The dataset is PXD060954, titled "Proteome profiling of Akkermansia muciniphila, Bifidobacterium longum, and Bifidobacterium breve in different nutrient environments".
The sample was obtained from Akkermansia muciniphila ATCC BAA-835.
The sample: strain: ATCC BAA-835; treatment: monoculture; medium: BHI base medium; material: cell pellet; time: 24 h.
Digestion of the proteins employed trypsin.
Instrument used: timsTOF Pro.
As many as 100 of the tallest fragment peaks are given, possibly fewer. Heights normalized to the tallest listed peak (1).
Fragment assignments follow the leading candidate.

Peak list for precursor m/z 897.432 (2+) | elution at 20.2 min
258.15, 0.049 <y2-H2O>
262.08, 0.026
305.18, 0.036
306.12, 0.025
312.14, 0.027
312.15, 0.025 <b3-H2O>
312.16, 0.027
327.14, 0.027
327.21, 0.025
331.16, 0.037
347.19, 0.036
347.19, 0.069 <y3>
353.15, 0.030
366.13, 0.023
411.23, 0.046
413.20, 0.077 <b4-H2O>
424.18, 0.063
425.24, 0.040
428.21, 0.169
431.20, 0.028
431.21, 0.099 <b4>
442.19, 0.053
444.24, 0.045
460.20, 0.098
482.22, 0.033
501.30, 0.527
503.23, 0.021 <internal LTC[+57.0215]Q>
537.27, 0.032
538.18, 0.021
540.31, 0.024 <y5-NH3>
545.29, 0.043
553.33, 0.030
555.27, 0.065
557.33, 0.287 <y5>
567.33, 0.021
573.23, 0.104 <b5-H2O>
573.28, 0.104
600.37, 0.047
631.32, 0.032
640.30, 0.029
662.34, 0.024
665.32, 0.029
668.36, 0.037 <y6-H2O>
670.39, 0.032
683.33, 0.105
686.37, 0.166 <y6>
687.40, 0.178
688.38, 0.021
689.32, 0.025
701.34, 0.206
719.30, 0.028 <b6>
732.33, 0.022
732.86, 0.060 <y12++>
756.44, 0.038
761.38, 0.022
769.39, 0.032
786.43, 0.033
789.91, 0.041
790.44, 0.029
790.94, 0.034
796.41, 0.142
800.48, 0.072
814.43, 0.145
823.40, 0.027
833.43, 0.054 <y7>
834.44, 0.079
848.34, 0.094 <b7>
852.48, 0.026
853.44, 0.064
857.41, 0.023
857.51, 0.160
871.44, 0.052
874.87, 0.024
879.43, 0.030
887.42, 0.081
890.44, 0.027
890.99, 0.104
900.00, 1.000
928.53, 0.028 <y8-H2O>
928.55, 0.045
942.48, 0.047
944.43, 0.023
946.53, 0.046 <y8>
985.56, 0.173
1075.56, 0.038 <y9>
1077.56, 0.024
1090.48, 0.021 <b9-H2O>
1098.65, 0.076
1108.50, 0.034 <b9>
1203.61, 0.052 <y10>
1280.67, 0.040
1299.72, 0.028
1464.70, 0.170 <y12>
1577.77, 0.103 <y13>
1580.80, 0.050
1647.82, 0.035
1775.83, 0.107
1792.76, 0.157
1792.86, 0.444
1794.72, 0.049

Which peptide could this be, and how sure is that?
DTLTC[+57.0215]QELFEPIAEK
Confidence: almost certain

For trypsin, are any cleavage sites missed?
It has none.